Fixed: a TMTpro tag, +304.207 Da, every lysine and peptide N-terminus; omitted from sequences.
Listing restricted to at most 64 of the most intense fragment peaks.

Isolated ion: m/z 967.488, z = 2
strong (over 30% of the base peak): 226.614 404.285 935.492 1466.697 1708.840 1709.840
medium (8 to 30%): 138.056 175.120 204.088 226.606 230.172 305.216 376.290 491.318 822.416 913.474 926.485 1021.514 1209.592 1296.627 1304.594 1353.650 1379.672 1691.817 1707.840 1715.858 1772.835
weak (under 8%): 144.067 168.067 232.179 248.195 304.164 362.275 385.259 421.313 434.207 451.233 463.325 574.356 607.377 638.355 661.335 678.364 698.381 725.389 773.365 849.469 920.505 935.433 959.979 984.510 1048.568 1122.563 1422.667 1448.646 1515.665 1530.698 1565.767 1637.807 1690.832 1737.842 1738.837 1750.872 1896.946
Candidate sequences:
1. VSM(+15.99)SSTAQGSNIFER | firm
Mods: oxidation on M3; Elemental formula: C74[13C]7H133N21[15N]2O29S; Calculated mass: 1932.9536 Da; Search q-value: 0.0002; From protein: Syndecan-4 (Sdc4, O35988); Location: 129-143; Stretches of unproven order: G9-S10, N11-I12
Assignments:
175.120	y1
304.164	y2
305.216	cleaved tag
376.290	a1
404.285	b1
434.207	y3-NH3
451.233	y3
463.325	a2
491.318	b2
574.356	b3-CH4SO
638.355	b3
661.335	y5-NH3
678.364	y5
725.389	b4
822.416	y7
849.469	b6-CH4SO
913.474	b6
920.505	b7-CH4SO
935.492	precursor-CH4SO²⁺
984.510	b7
1021.514	y9
1048.568	b8-CH4SO
1122.563	y10
1209.592	y11
1296.627	y12
1353.650	b11-NH3
1379.672	y13-CH4SO
1466.697	y14-CH4SO
1530.698	y14

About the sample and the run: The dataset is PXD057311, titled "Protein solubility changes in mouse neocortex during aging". The sample was obtained from Mus musculus. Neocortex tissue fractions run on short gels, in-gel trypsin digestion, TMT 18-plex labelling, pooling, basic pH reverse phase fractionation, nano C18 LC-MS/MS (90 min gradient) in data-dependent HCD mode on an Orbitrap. The sample: run type: fraction series; material: neocortex; fraction: basic pH fraction 64. Proteolysis was carried out with trypsin. These are HCD spectra acquired on Orbitrap Exploris 480.